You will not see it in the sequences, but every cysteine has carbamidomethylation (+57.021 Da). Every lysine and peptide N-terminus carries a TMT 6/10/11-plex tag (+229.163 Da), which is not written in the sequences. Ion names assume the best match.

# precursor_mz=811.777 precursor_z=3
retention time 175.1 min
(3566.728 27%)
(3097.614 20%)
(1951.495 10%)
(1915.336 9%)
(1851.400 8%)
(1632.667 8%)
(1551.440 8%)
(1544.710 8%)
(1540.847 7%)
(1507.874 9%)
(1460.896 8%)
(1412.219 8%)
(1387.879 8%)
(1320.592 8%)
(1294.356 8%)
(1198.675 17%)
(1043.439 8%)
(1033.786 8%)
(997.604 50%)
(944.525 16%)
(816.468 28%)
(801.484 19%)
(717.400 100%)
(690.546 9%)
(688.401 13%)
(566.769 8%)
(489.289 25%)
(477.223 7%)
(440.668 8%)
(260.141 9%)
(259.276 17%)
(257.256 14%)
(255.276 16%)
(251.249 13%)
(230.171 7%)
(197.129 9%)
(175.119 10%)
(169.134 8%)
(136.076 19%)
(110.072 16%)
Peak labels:
m/z 175.119: y1
m/z 688.401: y6
m/z 801.484: y7
m/z 997.604: y9
m/z 1198.675: y11
m/z 489.289: b3
m/z 717.400: b5
m/z 816.468: b6
m/z 944.525: b7
m/z 169.134: int PV-CO
m/z 197.129: int PV
m/z 136.076: imm Y
m/z 230.171: cleaved tag
Sequences that fit:
1. SATIDVQQYSNPVITIEGIR (confidence 90%)
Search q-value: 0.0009
Protein: Uncharacterized protein (MGAL_10B032120, A0A8B6CYA5)
Species: Mytilus galloprovincialis
Precursor neutral mass: 2432.309 Da
Order taken from the database: S1-T3, I4-D5, Q8-Y9, S10-N11, P12-V13, T15-I19

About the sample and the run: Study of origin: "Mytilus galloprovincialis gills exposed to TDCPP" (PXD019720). Origin (species): Mytilus galloprovincialis. Sample details: run type: fraction series; material: gills; mixed conditions: control, solvent control (acetone) and TDCPP 10 µg/L at 7 and 28 days; extract: high pH reversed-phase peptide fraction; fraction: fraction 5. Proteins were subjected to digestion with trypsin. Mass spectrometer: LTQ Orbitrap Elite.